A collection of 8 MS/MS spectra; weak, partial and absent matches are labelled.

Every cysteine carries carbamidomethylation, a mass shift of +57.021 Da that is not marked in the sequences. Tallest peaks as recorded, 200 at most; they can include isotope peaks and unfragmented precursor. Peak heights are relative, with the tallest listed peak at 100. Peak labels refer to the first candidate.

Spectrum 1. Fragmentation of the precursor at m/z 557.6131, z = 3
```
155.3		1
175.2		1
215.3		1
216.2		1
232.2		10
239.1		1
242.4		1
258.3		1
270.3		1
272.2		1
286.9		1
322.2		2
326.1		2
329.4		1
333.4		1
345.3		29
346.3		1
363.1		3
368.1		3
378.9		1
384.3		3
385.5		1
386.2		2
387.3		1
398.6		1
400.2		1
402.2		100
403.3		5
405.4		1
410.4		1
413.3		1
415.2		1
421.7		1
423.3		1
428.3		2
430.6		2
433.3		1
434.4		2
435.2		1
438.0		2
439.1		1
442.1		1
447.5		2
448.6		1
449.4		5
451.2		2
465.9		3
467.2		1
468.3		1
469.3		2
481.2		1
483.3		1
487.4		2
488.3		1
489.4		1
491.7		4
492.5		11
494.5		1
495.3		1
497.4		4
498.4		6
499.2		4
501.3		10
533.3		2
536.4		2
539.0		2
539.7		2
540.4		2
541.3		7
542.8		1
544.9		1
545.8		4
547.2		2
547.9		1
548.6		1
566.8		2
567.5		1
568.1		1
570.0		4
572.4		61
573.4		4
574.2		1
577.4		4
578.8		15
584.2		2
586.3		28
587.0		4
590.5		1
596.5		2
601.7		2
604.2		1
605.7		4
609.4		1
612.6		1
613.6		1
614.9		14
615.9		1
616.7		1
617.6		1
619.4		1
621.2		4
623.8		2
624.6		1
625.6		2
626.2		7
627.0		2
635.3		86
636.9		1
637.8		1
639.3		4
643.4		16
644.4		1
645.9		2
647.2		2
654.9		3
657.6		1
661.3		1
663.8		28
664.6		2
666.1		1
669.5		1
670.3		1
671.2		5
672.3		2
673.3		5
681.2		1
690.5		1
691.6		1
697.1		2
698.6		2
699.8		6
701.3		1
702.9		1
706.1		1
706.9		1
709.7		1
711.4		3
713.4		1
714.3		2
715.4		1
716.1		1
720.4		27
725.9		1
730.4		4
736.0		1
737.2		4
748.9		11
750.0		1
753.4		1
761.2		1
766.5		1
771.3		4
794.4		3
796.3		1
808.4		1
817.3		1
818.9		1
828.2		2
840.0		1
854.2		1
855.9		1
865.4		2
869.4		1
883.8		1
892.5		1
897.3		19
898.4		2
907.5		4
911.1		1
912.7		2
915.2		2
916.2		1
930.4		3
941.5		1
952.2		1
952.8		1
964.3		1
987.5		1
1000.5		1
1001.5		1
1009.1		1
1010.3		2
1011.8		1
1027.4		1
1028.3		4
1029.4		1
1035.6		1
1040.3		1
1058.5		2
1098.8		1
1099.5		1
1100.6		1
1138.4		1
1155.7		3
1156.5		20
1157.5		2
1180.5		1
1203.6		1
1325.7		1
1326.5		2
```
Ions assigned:
* 232.2 = y2 +GR
* 345.3 = y3 +L
* 402.2 = y4 +G
* 572.4 = y6 +GL
* 643.4 = y7 +A
* 322.2 = y7++
* 363.1 = b3 +FSQ
* 533.3 = b5 +VA
* 771.3 = b7 +S[Phospho]A
* 828.2 = b8 +G
* 1156.5 = b12
* 578.8 = b12++
* 635.3 = b13++ +L
* 663.8 = b14++ +G
* 720.4 = b15++ +L
* 748.9 = b16++ +G
* 497.4 = y5-H2O
* 673.3 = b7-H3PO4
* 730.4 = b8-H3PO4
* 897.3 = b9-H2O
* 465.9 = b10-H3PO4++
* 501.3 = b11-H3PO4++
* 541.3 = b11-H2O++
* 586.3 = b13-H3PO4++
* 614.9 = b14-H3PO4++
* 699.8 = b16-H3PO4++
* 403.3 = y4 iso1
* 573.4 = y6 iso1
* 644.4 = y7 iso1
* 1157.5 = b12 iso1
Suggested sequence: FSQVAS[Phospho]AGSLAGLGLGR (0.98)
Calculated monoisotopic mass: 1669.8189 Da

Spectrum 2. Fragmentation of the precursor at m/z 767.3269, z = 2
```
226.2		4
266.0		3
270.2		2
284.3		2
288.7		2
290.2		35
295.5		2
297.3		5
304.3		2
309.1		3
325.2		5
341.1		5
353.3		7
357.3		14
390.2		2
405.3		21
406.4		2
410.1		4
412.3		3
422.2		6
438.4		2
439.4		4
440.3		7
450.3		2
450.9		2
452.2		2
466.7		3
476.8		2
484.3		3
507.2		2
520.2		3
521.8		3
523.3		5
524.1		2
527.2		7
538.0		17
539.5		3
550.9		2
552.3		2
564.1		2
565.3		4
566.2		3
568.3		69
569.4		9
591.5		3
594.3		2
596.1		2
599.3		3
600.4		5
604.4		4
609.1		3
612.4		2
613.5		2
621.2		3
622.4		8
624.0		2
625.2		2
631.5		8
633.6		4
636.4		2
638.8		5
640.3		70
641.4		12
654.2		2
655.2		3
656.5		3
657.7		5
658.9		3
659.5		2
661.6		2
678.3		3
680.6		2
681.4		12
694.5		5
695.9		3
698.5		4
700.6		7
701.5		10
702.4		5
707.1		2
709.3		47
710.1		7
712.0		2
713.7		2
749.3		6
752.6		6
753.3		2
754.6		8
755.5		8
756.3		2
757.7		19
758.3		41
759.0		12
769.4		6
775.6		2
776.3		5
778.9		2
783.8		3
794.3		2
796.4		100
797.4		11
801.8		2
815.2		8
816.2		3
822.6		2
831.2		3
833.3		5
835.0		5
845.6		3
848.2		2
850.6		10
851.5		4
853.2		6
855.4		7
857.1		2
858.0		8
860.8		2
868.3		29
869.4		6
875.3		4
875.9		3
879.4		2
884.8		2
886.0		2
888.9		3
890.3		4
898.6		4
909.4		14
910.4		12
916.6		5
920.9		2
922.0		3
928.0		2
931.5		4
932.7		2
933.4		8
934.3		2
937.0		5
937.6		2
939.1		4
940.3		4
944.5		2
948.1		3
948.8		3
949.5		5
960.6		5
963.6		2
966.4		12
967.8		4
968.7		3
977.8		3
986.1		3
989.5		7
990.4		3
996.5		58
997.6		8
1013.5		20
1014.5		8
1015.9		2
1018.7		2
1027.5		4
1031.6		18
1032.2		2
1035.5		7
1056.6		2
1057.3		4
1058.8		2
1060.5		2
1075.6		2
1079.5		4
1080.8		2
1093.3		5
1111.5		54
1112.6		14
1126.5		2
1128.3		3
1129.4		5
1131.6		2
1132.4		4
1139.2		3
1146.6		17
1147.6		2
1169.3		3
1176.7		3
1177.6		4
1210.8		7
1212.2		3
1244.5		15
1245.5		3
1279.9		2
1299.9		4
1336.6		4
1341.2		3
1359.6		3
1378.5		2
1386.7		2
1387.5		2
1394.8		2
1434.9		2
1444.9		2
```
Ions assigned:
* 290.2 = y2 +DR
* 568.3 = y4 +YD
* 681.4 = y5 +L
* 796.4 = y6 +D
* 909.4 = y7 +L
* 996.5 = y8 +S
* 1111.5 = y9 +D
* 966.4 = b9
* 1244.5 = b11 +YD
* 1336.6 = y12-H3PO4
* 226.2 = b3-H3PO4
* 325.2 = b4-H3PO4
* 440.3 = b5-H3PO4
* 520.2 = b5-H2O
* 527.2 = b6-H3PO4
* 640.3 = b7-H3PO4
* 755.5 = b8-H3PO4
* 868.3 = b9-H3PO4
* 1031.6 = b10-H3PO4
* 1146.6 = b11-H3PO4
* 405.3 = y3 or b4-H2O
* 758.3 = precursor-H2O++
* 569.4 = y4 iso1
* 641.4 = b7-H3PO4 iso1
* 756.3 = b8-H3PO4 iso1
* 797.4 = y6 iso1
* 869.4 = b9-H3PO4 iso1
* 997.6 = y8 iso1
* 1112.6 = y9 iso1
* 1147.6 = b11-H3PO4 iso1
* 1245.5 = b11 iso1
Suggested sequence: VGS[Phospho]VDSLDLYDDR (0.99)
Calculated monoisotopic mass: 1532.6396 Da

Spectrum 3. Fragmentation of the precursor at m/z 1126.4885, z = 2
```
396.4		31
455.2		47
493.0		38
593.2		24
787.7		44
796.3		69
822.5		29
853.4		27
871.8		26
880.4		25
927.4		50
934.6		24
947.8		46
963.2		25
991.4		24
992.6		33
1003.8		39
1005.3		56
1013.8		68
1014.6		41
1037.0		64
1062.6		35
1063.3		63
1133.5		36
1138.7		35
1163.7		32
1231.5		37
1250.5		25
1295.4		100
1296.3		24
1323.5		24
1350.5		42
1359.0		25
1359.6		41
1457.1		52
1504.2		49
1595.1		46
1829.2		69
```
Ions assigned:
* 455.2 = y3 +LS[Phospho]R
* 1231.5 = y11
* 796.3 = b8
* 853.4 = b9 +G
* 1163.7 = b13
* 934.6 = y8-H3PO4
* 991.4 = y9-H3PO4
* 1062.6 = y10-H3PO4
* 1133.5 = y11-H3PO4
* 593.2 = b6-NH3
Suggested sequence: VPVQGEGEGPAAAGM[Oxidation]PEGM[Oxidation]LS[Phospho]R (0.90)
Calculated monoisotopic mass: 2250.9650 Da

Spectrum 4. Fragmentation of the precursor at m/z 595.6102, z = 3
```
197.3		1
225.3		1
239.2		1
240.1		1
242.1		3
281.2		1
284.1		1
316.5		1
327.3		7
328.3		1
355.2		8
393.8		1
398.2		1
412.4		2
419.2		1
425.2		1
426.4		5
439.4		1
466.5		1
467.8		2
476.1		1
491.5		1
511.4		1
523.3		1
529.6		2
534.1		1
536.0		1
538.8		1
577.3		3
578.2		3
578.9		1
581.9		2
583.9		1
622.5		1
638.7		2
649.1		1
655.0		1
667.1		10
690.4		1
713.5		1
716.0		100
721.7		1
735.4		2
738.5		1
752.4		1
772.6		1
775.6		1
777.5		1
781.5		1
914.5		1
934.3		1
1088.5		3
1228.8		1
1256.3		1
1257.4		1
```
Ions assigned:
* 426.4 = y7++
* 638.7 = y10++ +PFT[Phospho]
* 716.0 = y12++ +PG
* 242.1 = b3 +LGA
* 355.2 = b4 +L
* 1088.5 = b11
* 327.3 = a4
* 667.1 = y11++ or y12-H3PO4++
Suggested sequence: LGALPGPFT[Phospho]PGPT[Phospho]PFR (0.90)
Calculated monoisotopic mass: 1783.8100 Da

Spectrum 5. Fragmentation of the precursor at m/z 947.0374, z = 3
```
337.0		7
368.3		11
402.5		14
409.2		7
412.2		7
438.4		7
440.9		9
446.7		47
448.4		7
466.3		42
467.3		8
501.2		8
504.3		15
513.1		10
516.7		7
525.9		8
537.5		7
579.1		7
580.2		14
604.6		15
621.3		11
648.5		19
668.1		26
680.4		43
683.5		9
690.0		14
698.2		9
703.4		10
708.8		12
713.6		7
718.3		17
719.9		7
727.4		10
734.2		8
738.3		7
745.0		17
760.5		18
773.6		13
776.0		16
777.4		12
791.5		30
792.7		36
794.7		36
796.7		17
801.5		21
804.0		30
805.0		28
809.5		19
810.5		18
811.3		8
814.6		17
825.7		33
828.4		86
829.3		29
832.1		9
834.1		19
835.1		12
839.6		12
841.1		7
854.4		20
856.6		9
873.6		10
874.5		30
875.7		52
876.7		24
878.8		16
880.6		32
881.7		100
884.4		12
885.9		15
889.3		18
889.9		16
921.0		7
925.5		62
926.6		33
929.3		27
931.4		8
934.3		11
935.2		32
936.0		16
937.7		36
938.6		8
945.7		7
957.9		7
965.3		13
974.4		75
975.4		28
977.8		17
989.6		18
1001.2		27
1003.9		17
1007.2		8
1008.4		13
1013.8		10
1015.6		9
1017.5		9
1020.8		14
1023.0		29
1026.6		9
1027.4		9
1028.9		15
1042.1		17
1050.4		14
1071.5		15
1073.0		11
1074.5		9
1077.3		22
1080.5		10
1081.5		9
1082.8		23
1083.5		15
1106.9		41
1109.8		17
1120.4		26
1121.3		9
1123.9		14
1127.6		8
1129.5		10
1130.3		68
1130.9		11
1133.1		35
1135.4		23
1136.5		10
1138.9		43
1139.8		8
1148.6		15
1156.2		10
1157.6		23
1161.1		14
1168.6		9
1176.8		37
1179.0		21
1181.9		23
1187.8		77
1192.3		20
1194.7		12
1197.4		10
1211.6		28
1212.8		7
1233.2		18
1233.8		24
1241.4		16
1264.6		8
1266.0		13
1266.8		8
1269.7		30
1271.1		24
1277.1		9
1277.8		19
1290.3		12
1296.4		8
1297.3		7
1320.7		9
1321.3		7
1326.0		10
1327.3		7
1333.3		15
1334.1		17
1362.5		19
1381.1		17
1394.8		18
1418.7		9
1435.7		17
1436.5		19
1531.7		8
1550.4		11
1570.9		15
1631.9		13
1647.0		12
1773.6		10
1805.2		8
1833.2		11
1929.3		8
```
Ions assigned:
* 409.2 = y3 +SM[Oxidation]R
* 466.3 = y4 +G
* 579.1 = y5 +L
* 680.4 = y6 +T
* 446.7 = y8++ +PD
* 760.5 = y13++
* 804.0 = y14++ +S
* 1157.6 = y20++
* 1269.7 = y22++ +GS[Phospho]
* 880.6 = b8
* 1017.5 = b9 +H
* 1320.7 = b12 +SES
* 1435.7 = b13 +D
* 718.3 = b13++
* 776.0 = b14++ +D
* 974.4 = b17++ +S[Phospho]DD
* 1023.0 = b18++ +P
* 1080.5 = b19++ +D
* 1130.9 = b20++ +T
* 1187.8 = b21++ +L
* 1333.3 = b24++ +GSM[Oxidation]
* 448.4 = y4-H2O
* 777.4 = y7-H2O
* 931.4 = y17-H3PO4++
* 925.5 = b17-H3PO4++
* 1138.9 = b21-H3PO4++
* 467.3 = y4 iso1
* 1436.5 = b13 iso1
Suggested sequence: STLGS[Phospho]IQLHSESDDS[Phospho]DDPDTLGSM[Oxidation]R (0.25); else S[Phospho]TLGSIQLHSESDDS[Phospho]DDPDTLGSM[Oxidation]R (0.20); else ST[Phospho]LGSIQLHSESDDS[Phospho]DDPDTLGSM[Oxidation]R (0.05); else STLGS[Phospho]IQLHSES[Phospho]DDSDDPDTLGSM[Oxidation]R (0.05); else another sequence or form (0.45)
Positional isomers that this scan does not fully resolve.

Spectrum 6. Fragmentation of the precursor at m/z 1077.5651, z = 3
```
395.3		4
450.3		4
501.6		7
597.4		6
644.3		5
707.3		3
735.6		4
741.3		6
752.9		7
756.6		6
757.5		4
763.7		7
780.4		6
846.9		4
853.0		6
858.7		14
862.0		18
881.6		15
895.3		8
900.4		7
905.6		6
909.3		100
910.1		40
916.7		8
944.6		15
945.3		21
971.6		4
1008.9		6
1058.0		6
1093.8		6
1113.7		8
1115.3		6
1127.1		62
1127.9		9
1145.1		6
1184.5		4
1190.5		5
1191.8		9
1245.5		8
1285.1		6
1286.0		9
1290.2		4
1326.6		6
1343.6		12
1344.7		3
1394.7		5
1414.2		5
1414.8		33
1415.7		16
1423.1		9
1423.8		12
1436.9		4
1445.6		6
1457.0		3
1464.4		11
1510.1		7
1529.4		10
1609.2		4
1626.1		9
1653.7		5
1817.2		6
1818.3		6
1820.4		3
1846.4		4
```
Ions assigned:
* 858.7 = y8
* 971.6 = y9 +L
* 1113.7 = y11 +AA
* 1510.1 = y15
* 1817.2 = y18 +PPL
* 909.3 = y18++
* 944.6 = y19++ +A
* 1127.1 = y23++
* 1290.2 = y27++
* 780.4 = b9
* 1343.6 = b15
* 1414.8 = b16 +A
* 1436.9 = b31++
* 597.4 = y6-NH3
* 881.6 = b11-H3PO4
* 1423.1 = b32-H3PO4++
* 1344.7 = b15 iso1
* 1415.7 = b16 iso1
* 1818.3 = y18 iso1
Suggested sequence: AAS[Phospho]VDGAGAAKPPAVAPPLPLDAAALDELAAALR (0.99)
Calculated monoisotopic mass: 3229.6748 Da

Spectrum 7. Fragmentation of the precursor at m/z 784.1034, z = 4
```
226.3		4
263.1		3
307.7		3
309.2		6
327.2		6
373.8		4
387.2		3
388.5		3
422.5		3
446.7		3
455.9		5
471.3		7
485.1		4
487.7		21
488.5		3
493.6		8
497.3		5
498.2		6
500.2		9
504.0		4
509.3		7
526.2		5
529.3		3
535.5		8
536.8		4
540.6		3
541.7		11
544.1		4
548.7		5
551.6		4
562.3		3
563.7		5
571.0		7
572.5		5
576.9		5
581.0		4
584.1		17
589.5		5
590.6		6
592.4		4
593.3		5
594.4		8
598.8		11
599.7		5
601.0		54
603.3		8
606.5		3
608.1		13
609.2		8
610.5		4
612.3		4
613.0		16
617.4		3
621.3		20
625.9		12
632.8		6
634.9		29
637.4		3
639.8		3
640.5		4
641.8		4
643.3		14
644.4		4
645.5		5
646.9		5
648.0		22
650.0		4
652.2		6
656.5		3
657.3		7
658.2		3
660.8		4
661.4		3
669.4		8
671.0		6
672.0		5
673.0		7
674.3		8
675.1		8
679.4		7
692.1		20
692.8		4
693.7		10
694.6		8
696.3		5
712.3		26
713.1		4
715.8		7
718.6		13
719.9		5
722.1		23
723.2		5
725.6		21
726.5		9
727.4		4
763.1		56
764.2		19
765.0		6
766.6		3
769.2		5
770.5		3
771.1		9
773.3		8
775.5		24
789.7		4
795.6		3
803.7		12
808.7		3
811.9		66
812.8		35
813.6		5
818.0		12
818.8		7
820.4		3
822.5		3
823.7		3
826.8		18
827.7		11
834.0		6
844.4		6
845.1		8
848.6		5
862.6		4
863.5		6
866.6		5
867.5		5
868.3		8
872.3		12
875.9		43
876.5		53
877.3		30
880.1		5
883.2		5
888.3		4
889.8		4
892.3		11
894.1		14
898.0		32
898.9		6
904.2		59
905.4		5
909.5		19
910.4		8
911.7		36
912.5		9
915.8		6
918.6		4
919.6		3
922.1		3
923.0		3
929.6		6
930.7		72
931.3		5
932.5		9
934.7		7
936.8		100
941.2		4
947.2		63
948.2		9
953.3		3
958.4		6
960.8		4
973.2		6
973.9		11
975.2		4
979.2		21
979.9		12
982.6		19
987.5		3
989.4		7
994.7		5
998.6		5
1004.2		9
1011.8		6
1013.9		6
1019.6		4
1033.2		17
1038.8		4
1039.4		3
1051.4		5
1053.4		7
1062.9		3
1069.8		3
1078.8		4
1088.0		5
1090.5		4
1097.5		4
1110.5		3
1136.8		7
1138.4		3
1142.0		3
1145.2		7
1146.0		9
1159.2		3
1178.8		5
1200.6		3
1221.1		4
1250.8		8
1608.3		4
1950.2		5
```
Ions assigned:
* 877.3 = y8
* 487.7 = y9++ +P
* 1200.6 = y11 +PE
* 601.0 = y11++
* 811.9 = y15++
* 875.9 = y17++ +GA
* 911.7 = y18++ +A
* 947.2 = y19++ +A
* 982.6 = y20++ +A
* 1033.2 = y21++ +T
* 904.2 = y27+++
* 936.8 = y28+++ +P
* 327.2 = b4
* 844.4 = b8
* 535.5 = b11++ +PAG
* 621.3 = b13++ +TA
* 898.0 = y19-H3PO4++
* 918.6 = b21-H3PO4++
* 608.1 = b14-H3PO4++ or y18+++
* 643.3 = y6 or b15-H3PO4++
* 712.3 = b16-NH3++ or b16-H2O++
* 763.1 = y15-H3PO4++ or y14++
* 979.2 = y30+++ or y31-H3PO4+++
Suggested sequence: TPGAPPRS[Phospho]PAGTAAAGAPASS[Phospho]PEPSM[Oxidation]RPGTGR (0.70); else TPGAPPRSPAGT[Phospho]AAAGAPASS[Phospho]PEPSM[Oxidation]RPGTGR (0.15); else TPGAPPRS[Phospho]PAGTAAAGAPAS[Phospho]SPEPSM[Oxidation]RPGTGR (0.05)
Positional isomers that this scan does not fully resolve.

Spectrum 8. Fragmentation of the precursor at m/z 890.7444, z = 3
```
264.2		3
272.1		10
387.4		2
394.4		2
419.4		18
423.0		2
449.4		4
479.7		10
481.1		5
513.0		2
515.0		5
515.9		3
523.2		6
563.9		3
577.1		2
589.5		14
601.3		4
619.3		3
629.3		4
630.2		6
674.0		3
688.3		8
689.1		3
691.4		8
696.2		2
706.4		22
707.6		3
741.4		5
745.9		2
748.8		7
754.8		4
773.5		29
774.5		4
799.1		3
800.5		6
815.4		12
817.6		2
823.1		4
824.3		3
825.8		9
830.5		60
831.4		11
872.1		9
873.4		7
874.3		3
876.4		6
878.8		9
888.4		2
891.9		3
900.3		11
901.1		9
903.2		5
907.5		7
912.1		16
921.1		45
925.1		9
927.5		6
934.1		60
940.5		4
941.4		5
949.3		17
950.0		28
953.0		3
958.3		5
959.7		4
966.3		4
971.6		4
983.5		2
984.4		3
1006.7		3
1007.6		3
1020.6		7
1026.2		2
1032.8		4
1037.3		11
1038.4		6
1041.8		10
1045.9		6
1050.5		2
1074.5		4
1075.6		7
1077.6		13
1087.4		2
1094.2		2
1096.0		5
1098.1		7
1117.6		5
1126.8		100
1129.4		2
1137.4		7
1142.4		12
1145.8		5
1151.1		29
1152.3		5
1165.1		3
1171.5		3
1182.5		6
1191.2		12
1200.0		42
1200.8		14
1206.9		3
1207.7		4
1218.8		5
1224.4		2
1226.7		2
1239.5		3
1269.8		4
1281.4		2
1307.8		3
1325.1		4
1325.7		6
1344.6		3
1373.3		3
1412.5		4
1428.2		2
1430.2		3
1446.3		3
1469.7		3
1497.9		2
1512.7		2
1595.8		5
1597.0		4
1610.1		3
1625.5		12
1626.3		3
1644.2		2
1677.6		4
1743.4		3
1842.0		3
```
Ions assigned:
* 272.1 = y2 +PR
* 419.4 = y3 +F
* 589.5 = y5 +GL
* 773.5 = y7 +PS
* 830.5 = y8 +G
* 479.7 = y10++ +GA
* 601.3 = y13++ +GVS
* 934.1 = y20++
* 481.1 = b4
* 691.4 = b6 +PL
* 1325.7 = b12
* 1469.7 = b14 +SG
* 1625.5 = b16 +GV
* 921.1 = b19++ +SGA
* 1041.8 = b22++ +GPS
* 1126.8 = b24++ +GL
* 925.1 = y20-H2O++
* 706.4 = b7-H3PO4
* 873.4 = b8-H3PO4
* 1050.5 = b9-H2O
* 1137.4 = b10-H2O
* 872.1 = b19-H3PO4++
* 912.1 = b19-H2O++
* 900.3 = b20-H3PO4++
* 1077.6 = b24-H3PO4++
* 1151.1 = b25-H3PO4++
* 1191.2 = b25-H2O++
* 949.3 = b21-H3PO4++ or b20++
* 1200.0 = b25++ or b26-H3PO4++
* 774.5 = y7 iso1
* 831.4 = y8 iso1
* 874.3 = b8-H3PO4 iso1
Suggested sequence: T[Phospho]PSDPLLS[Phospho]PSGLSGGVSGAGPSGLFPR (0.60); else TPS[Phospho]DPLLS[Phospho]PSGLSGGVSGAGPSGLFPR (0.25); else T[Phospho]PSDPLLSPS[Phospho]GLSGGVSGAGPSGLFPR (0.05)
Positional isomers that this scan does not fully resolve.

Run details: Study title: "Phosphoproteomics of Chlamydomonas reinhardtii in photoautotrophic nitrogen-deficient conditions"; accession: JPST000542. Digestion was done with trypsin. Instrument for these spectra: LTQ Orbitrap. Low-resolution MS/MS; allow 0.5 m/z on fragment masses.